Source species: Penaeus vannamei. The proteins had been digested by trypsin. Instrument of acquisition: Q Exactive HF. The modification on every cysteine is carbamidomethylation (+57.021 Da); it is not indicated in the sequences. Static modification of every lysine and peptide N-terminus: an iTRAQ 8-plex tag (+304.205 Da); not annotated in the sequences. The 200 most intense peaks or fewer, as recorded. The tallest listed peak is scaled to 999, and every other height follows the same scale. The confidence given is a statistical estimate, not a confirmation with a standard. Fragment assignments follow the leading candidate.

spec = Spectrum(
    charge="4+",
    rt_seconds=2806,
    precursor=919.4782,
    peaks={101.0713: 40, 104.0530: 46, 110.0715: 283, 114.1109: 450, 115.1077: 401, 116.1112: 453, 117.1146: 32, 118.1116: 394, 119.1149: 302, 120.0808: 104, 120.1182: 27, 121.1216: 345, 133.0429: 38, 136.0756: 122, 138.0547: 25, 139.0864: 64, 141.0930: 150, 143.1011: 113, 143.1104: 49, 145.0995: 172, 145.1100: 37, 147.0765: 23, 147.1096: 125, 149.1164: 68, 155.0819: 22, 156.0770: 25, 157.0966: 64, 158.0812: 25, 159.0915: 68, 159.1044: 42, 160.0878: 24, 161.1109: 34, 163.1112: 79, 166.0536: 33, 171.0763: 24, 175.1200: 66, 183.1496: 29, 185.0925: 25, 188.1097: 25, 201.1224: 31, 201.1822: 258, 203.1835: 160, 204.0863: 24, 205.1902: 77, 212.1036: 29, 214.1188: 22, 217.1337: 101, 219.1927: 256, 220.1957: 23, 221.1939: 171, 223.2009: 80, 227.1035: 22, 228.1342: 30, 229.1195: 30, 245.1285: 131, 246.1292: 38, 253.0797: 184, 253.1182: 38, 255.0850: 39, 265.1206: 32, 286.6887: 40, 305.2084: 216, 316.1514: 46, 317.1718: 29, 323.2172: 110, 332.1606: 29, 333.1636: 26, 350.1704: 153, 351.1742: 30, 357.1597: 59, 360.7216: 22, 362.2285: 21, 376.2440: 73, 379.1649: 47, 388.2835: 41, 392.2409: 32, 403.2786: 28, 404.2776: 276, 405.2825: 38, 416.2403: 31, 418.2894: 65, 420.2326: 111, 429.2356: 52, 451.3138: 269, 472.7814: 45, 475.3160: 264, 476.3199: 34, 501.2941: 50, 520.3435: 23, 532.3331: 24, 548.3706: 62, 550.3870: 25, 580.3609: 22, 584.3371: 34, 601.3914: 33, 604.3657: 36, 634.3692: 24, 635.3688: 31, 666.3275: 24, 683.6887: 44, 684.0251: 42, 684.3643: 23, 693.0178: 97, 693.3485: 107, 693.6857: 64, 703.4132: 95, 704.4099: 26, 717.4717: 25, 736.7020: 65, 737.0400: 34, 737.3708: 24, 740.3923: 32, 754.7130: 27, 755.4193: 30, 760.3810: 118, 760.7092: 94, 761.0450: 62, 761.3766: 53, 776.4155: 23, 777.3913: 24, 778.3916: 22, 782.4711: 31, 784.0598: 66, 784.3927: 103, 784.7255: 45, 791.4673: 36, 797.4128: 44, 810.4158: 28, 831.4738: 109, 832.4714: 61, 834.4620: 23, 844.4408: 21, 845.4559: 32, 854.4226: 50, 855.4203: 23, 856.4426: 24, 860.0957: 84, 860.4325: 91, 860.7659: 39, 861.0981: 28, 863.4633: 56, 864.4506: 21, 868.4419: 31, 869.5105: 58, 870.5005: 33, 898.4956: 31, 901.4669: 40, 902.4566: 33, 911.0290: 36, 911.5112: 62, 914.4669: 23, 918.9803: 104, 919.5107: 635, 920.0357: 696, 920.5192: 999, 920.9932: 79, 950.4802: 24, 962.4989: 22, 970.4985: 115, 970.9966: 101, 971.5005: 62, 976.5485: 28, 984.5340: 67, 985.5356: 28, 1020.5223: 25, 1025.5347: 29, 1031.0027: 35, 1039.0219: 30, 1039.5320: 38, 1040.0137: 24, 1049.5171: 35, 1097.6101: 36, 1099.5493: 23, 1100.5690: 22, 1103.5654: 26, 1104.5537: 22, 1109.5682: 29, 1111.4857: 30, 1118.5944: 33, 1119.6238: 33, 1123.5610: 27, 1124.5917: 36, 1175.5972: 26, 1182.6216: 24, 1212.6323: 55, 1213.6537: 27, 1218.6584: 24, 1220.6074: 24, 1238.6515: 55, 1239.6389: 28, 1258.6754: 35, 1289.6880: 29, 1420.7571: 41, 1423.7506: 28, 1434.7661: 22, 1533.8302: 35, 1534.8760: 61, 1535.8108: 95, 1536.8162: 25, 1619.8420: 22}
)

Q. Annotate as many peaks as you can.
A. 253.1182 y2; 350.1704 y3; 782.4711 y4; 869.5105 y5; 984.5340 y6; 1097.6101 y7; 1212.6323 y8; 868.4419 y13(2+); 404.2776 b1; 475.3160 b2; 703.4132 b4; 831.4738 b5; 1258.6754 b10; 863.4633 b14(2+); 970.4985 b16(2+); 1039.0219 b17(2+); 693.0178 b17(3+); 1104.5537 b18(2+); 736.7020 b18(3+); 760.3810 b19(3+); 1175.5972 b20(2+); 784.0598 b20(3+); 860.0957 b22(3+); 332.1606 y3-18; 1031.0027 y16-17(2+); 740.3923 b12-17(2+); 316.1514 internal IDS; 357.1597 internal PMQ; 635.3688 internal DSK; 101.0713 immonium Q; 104.0530 immonium M; 110.0715 immonium H; 114.1109 reporter ion; 115.1077 reporter ion; 116.1112 reporter ion; 117.1146 reporter ion; 118.1116 reporter ion; 119.1149 reporter ion; 120.1182 reporter ion; 121.1216 reporter ion; 351.1742 y3 iso1; 405.2825 b1 iso1; 476.3199 b2 iso1; 693.3485 b17(3+) iso1; 693.6857 b17(3+) iso2; 737.0400 b18(3+) iso1; 737.3708 b18(3+) iso2; 760.7092 b19(3+) iso1; 761.0450 b19(3+) iso2; 761.3766 b19(3+) iso3; 784.3927 b20(3+) iso1; 784.7255 b20(3+) iso2; 832.4714 b5 iso1; 860.4325 b22(3+) iso1; 860.7659 b22(3+) iso2; 861.0981 b22(3+) iso3; 970.9966 b16(2+) iso1; 971.5005 b16(2+) iso2; 985.5356 y6 iso1; 1039.5320 b17(2+) iso1

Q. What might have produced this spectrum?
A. VAPMQLGAADTHTQVDHMAALDIDSKPFS (prob. 99%)

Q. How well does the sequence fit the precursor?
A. The m/z calculates to 919.4746, so the error is +3.9 ppm.

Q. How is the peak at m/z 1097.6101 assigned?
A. You are looking at y7 at m/z 1097.6101, which corresponds to the last 7 residues (IDSKPFS), charge 1+.